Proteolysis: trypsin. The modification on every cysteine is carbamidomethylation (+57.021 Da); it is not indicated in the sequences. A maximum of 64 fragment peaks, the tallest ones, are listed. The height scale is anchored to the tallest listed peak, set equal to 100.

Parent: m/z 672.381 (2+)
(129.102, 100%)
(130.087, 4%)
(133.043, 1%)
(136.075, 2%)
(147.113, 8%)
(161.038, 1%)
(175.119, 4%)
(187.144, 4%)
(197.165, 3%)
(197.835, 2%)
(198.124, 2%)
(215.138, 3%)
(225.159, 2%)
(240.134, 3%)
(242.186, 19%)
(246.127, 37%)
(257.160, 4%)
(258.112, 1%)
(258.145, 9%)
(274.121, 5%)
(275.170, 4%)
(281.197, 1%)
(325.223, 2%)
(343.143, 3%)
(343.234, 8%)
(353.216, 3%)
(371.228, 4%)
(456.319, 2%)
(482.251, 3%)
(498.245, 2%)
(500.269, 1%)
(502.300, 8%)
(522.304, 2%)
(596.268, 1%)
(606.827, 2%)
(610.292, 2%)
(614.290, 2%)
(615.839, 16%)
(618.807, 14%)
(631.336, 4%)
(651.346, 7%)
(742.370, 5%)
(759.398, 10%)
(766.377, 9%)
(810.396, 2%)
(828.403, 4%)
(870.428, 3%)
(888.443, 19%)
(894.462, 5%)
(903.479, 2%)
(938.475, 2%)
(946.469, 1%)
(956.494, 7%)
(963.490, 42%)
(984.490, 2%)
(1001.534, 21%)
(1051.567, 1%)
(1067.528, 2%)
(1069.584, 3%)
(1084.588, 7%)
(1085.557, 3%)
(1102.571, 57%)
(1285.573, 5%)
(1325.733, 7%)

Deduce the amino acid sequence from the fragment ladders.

Precursor m/z 672.381 at 2+ works out to 1342.747 Da neutral mass.

y ions read from the C-terminal end; the starting point is water plus a proton (19.018):
y1 147.113: +128.095 = K
y2 275.170: +128.057 = Q
y4 502.300: +227.130 = possibly A + R, or L/I + N, or Q + V (order not shown)
y5 631.336: +129.036 = E
y6 759.398: +128.062 = Q
y7 888.443: +129.045 = E
y8 1001.534: +113.091 = L/I
y9 1102.571: +101.037 = T
Subtract the last y ion from the whole peptide (MH+): 241.18 = possibly K + L/I (order not shown)

b-ion series, N-terminus onward, starting at 1.007 (a proton):
b2 242.186: +241.179 = possibly K + L/I (order not shown)
b3 343.234: +101.048 = T
b4 456.319: +113.085 = L/I
b? 956.494: +500.175 = a gap (residues unknown)
b? 1069.584: +113.090 = L/I
What is left from the last b ion to MH+ less water: 256.16 = possibly K + Q (order not shown)

Given the precursor mass, the b ion at 956.494 and the y ion at 502.300 break bonds that are 114.03 apart: N

These singly charged ions give only part of the sequence: [241.179 Da]TLEQENLQK. L = Leu or Ile.

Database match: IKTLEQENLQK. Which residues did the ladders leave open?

The gap of 241.179 is IK, calculated 241.179.
The whole peptide comes to 1342.746 Da, against 1342.747 measured.

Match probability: 0.99
Identified fragments:
- y1-H2O, 129.102
- y1-NH3, 130.087
- y1, 147.113
- int(TL-CO), 187.144
- int(TL), 215.138
- b2-NH3, 225.159
- b2, 242.186
- y2-H2O, 257.160
- y2-NH3, 258.145
- y2, 275.170
- b3-H2O, 325.223
- b3, 343.234
- y3-NH3, 371.228
- b4, 456.319
- y4, 502.300
- y10-H2O^2, 606.827
- y10^2, 615.839
- y5, 631.336
- y6-NH3, 742.370
- y6, 759.398
- y7-H2O, 870.428
- y7, 888.443
- b8, 956.494
- y8-NH3, 984.490
- y8, 1001.534
- b9-H2O, 1051.567
- b9, 1069.584
- y9-NH3, 1085.557
- y9, 1102.571